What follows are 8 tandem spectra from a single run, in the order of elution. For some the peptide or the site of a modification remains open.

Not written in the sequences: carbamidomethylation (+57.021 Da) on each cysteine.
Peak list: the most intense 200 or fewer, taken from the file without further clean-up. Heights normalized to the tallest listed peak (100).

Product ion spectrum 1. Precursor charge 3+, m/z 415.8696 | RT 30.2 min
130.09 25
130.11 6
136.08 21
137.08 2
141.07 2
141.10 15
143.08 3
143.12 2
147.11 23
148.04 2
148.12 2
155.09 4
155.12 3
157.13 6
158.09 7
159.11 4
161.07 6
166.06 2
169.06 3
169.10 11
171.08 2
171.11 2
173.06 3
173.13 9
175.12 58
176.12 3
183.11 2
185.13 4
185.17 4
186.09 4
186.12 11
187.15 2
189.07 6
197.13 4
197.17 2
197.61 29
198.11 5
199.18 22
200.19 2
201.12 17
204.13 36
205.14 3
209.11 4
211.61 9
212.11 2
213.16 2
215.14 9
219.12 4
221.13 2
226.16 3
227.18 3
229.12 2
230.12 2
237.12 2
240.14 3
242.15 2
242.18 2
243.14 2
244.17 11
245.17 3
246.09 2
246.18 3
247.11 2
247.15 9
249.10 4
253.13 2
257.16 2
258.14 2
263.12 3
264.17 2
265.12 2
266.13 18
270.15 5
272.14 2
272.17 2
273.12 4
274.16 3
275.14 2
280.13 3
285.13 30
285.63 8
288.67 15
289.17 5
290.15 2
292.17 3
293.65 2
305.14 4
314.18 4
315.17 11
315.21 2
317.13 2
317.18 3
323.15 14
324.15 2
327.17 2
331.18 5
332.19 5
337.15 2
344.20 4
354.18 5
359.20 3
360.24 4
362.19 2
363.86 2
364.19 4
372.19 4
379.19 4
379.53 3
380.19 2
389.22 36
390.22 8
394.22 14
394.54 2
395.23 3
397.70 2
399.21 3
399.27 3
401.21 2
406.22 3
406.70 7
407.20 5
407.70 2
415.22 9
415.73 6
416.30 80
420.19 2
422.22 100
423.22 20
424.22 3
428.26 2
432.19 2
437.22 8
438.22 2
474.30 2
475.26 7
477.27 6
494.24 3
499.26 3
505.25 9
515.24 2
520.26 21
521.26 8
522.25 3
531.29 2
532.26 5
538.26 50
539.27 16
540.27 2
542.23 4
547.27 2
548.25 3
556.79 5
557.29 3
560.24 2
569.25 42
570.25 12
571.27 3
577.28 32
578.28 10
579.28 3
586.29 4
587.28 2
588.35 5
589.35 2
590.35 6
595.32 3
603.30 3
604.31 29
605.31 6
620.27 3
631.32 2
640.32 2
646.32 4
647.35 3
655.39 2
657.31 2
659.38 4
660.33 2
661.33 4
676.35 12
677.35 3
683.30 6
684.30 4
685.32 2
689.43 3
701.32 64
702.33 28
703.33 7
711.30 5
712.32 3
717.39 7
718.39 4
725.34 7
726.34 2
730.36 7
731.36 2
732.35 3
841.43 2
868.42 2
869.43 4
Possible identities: unassigned

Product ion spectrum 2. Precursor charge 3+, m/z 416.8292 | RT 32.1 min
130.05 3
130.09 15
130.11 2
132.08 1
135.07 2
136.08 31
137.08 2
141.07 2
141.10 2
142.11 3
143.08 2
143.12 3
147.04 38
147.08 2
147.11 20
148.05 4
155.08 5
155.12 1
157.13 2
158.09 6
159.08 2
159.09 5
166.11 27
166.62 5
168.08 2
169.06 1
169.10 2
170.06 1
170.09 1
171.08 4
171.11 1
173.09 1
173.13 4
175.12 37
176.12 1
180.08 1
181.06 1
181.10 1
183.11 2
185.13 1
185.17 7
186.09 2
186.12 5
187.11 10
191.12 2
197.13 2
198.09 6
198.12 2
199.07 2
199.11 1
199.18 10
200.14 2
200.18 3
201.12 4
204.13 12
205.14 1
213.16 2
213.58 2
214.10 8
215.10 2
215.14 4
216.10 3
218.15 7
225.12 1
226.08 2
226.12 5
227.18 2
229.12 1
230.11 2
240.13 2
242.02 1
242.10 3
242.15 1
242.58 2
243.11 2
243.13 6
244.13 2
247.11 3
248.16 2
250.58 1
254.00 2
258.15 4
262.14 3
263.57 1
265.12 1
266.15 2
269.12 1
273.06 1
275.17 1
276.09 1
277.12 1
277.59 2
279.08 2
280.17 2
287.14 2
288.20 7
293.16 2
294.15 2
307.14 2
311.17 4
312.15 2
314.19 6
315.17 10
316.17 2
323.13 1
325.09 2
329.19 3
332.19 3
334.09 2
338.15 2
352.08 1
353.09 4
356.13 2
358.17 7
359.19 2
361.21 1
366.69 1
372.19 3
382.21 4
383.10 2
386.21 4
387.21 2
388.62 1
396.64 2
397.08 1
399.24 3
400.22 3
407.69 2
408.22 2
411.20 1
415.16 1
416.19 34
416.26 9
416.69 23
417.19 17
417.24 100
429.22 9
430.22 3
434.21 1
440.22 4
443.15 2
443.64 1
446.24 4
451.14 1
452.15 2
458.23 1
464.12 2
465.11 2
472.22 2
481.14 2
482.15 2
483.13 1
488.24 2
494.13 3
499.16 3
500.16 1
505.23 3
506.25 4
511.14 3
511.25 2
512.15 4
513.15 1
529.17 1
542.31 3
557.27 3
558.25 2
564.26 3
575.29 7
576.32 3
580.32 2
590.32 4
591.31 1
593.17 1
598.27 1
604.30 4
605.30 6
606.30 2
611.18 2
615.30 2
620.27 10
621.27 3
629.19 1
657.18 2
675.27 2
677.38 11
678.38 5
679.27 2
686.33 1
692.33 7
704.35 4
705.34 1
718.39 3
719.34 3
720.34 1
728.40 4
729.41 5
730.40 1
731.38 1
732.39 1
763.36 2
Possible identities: no peptide assigned

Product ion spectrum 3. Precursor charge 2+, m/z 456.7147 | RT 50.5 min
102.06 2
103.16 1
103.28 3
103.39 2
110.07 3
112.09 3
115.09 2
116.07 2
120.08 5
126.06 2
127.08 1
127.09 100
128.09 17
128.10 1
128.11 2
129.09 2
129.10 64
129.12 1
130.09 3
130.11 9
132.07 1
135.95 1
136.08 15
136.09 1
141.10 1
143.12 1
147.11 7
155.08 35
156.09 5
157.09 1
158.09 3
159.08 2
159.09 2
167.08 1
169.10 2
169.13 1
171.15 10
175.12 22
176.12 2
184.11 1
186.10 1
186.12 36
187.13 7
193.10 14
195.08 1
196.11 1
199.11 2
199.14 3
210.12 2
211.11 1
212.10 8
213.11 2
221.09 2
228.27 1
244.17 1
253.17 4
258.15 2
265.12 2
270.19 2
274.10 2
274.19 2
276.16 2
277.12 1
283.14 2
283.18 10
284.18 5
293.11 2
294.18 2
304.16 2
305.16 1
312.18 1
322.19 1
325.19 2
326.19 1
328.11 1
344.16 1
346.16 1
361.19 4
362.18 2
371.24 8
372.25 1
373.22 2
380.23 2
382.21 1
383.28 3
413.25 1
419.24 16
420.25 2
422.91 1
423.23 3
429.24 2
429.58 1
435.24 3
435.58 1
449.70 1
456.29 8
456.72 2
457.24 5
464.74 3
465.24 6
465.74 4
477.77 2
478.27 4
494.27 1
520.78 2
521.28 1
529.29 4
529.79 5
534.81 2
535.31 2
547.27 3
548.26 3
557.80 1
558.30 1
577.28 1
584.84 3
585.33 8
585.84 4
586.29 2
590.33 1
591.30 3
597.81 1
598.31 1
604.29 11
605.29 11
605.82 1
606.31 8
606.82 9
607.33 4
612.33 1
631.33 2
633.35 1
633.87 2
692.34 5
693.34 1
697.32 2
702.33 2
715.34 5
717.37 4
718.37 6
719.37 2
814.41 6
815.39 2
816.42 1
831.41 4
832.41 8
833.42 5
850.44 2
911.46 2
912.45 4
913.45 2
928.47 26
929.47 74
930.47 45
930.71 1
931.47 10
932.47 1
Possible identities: unassigned

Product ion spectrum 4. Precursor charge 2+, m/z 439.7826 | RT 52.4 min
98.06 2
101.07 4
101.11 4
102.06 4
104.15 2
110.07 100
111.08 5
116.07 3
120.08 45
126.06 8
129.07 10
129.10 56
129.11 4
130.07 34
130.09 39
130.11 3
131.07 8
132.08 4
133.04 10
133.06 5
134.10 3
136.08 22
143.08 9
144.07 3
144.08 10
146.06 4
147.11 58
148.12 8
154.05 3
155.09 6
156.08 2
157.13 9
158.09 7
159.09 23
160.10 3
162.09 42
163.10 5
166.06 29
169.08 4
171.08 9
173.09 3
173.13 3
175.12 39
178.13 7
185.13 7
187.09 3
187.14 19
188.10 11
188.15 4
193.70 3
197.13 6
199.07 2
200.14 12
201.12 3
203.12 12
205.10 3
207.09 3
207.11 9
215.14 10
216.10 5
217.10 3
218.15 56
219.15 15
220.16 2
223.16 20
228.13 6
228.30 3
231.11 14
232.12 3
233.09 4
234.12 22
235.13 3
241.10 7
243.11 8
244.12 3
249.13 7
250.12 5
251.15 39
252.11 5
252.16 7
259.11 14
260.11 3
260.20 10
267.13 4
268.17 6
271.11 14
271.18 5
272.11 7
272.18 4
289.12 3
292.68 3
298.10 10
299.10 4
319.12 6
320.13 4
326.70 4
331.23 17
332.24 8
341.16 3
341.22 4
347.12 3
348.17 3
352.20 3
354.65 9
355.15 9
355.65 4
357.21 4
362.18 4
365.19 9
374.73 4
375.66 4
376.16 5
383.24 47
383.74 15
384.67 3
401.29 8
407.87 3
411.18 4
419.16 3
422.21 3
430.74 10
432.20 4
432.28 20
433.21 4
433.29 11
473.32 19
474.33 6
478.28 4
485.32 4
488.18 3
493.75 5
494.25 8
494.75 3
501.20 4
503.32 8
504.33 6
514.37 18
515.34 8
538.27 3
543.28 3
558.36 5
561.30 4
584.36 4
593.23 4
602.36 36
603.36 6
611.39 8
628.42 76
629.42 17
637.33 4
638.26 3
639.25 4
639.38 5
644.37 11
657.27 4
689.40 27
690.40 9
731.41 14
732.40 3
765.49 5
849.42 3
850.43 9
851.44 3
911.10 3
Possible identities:
#1 LHNLLLR: 0.65
Peak labels: 110.07 imm(H) | 111.08 imm(H) isotope | 129.11 imm(R) | 158.09 y1-NH3+ | 175.12 y1+ | 223.16 a2+ | 251.15 b2+ | 252.16 b2+ isotope | 271.18 y2-NH3+ | 341.22 int(NLL) | 348.17 b3-NH3+ | 365.19 b3+ | 374.73 y6-NH3++ | 383.24 y6++ | 383.74 y6++ isotope | 401.29 y3+ | 478.28 b4+ | 514.37 y4+ | 611.39 y5-NH3+ | 628.42 y5+ | 629.42 y5+ isotope

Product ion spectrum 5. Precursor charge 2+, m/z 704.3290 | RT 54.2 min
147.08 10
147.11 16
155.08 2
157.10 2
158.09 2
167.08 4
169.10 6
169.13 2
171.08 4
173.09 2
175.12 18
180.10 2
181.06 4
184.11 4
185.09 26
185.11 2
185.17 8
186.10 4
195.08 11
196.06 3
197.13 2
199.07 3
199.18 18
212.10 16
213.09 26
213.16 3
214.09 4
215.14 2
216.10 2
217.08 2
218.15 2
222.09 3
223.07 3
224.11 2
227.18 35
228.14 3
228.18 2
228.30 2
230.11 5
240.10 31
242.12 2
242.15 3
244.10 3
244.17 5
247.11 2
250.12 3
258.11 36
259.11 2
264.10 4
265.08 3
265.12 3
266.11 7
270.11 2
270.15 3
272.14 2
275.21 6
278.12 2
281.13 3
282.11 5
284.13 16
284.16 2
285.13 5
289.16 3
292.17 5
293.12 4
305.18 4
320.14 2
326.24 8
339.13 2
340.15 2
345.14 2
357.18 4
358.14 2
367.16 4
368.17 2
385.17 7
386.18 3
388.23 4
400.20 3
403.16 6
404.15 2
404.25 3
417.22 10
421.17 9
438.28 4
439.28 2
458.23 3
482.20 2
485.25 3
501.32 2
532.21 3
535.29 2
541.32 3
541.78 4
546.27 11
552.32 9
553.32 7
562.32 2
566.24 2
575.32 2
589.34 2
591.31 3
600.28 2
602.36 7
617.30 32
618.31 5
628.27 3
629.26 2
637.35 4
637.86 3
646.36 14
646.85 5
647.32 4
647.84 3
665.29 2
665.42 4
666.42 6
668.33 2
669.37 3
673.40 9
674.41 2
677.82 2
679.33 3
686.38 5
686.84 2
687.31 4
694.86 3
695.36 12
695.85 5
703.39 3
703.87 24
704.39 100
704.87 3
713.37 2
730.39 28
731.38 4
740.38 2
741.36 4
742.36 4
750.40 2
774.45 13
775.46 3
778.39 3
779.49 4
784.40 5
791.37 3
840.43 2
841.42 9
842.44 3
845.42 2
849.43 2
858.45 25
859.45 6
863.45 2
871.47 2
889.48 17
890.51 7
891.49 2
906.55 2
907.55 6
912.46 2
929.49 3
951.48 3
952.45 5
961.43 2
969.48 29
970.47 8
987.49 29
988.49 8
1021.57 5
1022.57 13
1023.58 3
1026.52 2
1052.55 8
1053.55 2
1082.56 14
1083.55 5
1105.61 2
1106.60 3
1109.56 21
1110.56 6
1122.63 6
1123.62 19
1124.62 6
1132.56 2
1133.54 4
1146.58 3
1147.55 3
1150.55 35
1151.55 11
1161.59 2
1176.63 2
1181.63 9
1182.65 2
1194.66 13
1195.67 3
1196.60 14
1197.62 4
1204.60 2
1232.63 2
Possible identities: unassigned
Several fragments fit a peptide of similar m/z: NPSGYDTATINVR (2+, m/z 704.35): 175.12 y1+ | 212.10 b2+ | 501.32 y4+ | 602.36 y5+ | 673.40 y6+ | 774.45 y7+ | 889.48 y8+ | 1109.56 y10+ | 1196.60 y11+

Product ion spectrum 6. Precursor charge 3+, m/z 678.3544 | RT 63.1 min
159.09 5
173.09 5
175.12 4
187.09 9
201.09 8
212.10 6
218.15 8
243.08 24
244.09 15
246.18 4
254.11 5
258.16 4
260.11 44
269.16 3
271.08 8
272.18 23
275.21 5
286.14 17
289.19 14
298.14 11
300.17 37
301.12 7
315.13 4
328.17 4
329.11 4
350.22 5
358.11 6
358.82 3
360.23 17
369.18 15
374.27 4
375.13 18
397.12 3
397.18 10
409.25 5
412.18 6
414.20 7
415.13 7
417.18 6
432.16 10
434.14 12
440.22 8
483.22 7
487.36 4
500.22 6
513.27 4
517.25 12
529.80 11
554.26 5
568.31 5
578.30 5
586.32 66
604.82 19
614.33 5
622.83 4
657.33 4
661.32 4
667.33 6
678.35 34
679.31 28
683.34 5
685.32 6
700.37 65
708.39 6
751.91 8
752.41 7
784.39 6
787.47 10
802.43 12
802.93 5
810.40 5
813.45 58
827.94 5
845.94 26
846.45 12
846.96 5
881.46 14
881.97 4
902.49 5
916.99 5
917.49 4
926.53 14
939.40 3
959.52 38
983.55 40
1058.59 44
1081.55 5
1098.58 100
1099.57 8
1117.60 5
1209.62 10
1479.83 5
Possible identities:
#1 EAAASTSAARPITVEGAAGFR: 0.90
PTMs: none
Theoretical neutral mass: 2032.0338 Da
Source protein: Fatty acid synthase (O01678)
Position in protein: 2086-2106
Peak labels: 173.09 a2+ | 175.12 y1+ | 201.09 b2+ | 254.11 b3-H2O+ | 412.18 b5-H2O+ | 578.30 y6+ | 614.33 b13++ | 678.35 prec+++ | 708.39 y14++ | 751.91 y15++ | 752.41 y15++ isotope | 802.43 y16++ | 802.93 y16++ isotope | 827.94 b18++ | 845.94 y17++ | 881.46 y18++ | 881.97 y18++ isotope | 916.99 y19++ | 1099.57 y11-H2O+ | 1117.60 y11+ | 1209.62 b13-H2O+

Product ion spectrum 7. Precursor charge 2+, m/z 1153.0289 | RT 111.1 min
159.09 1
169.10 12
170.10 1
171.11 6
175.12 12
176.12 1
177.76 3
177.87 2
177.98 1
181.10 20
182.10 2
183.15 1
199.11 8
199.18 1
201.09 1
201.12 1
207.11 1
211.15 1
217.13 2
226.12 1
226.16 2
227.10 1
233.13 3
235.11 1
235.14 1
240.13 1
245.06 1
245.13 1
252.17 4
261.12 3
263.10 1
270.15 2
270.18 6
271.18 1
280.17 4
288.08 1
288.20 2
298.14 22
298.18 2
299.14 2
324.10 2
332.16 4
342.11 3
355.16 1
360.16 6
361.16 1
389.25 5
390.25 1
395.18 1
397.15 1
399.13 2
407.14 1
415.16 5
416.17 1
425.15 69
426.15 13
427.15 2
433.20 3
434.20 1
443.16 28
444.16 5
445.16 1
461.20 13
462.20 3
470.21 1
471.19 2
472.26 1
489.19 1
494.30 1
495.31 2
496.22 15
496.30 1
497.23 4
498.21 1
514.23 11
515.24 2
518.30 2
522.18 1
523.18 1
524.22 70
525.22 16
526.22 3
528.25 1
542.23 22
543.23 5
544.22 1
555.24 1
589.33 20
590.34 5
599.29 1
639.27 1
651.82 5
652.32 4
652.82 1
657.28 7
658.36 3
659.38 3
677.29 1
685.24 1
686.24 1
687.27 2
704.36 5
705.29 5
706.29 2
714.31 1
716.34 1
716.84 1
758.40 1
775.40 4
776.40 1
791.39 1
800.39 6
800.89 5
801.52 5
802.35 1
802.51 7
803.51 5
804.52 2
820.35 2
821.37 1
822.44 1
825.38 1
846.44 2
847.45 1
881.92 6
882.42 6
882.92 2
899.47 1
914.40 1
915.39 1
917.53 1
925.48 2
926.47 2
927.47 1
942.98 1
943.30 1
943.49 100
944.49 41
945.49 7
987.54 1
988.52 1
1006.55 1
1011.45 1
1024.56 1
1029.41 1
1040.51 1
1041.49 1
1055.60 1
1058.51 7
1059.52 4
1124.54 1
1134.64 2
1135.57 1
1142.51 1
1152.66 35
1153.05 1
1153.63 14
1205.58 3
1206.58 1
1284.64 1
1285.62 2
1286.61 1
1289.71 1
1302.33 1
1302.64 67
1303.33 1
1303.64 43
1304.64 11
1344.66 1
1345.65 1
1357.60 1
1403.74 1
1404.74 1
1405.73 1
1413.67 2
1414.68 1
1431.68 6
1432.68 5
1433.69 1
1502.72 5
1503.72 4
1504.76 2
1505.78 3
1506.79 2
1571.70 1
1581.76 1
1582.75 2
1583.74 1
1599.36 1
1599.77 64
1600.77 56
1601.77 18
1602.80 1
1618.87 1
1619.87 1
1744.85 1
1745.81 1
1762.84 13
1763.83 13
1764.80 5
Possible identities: no peptide assigned

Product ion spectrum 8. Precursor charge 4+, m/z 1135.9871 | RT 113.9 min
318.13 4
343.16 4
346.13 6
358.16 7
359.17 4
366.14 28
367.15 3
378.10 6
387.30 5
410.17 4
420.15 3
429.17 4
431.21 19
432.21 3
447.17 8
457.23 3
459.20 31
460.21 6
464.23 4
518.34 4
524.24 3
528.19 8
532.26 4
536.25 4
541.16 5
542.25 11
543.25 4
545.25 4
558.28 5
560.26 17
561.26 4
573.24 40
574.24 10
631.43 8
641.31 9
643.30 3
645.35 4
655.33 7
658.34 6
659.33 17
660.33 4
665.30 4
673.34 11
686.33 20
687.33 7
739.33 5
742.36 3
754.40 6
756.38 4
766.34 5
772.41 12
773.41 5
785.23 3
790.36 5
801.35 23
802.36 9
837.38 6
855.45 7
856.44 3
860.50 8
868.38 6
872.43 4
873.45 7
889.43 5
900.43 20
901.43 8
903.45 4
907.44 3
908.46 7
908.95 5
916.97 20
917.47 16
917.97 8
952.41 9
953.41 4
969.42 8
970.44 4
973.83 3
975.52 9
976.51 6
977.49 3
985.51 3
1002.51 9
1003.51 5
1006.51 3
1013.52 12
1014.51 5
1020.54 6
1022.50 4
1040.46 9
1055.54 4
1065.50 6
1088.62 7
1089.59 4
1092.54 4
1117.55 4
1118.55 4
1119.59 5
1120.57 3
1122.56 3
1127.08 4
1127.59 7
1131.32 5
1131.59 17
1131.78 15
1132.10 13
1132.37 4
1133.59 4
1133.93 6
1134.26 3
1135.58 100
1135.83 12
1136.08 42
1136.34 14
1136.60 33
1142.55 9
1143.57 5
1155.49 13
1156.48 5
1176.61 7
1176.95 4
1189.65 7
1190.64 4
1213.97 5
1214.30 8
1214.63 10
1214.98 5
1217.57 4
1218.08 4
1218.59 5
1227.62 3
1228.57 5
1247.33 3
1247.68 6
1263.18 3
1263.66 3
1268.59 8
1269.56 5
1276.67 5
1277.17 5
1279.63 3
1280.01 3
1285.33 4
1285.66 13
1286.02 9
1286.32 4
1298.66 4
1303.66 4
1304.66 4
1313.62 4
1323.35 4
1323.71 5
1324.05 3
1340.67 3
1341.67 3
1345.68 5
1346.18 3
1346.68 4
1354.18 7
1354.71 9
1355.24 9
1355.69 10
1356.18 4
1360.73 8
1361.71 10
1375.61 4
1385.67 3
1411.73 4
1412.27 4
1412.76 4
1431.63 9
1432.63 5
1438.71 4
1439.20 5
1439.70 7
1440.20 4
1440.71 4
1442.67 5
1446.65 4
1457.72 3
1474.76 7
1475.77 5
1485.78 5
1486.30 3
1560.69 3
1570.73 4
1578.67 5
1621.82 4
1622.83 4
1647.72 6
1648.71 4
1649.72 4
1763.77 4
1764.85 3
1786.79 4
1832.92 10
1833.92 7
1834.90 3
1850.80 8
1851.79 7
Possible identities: no confident match

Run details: The sample analysed here came from Bombyx mori. Sample details: material: whole animal; time: pupa, day 3 post-pupation; stage: pupa. Cleavage enzyme: trypsin. The mass spectrometer used was Orbitrap Exploris 480, with HCD as the fragmentation method.